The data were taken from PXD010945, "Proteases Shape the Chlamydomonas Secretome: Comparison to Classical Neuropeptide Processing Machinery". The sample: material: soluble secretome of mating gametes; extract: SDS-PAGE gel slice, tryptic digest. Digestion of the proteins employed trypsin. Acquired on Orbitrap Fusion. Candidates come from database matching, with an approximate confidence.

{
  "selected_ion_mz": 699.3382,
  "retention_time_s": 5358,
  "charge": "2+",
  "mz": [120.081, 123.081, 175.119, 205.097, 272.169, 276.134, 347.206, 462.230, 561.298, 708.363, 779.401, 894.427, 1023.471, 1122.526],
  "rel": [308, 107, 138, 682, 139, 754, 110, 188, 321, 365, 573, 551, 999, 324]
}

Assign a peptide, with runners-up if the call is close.
1. FGAVEDAFVATDR (confident, 99%)

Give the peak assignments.
y1 = 175.119; y4 = 462.230; y5 = 561.298; y6 = 708.363; y7 = 779.401; y8 = 894.427; y9 = 1023.471; b2 = 205.097; b3 = 276.134; imm. F = 120.081

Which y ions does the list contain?
y1, y4, y5, y6, y7, y8 and y9.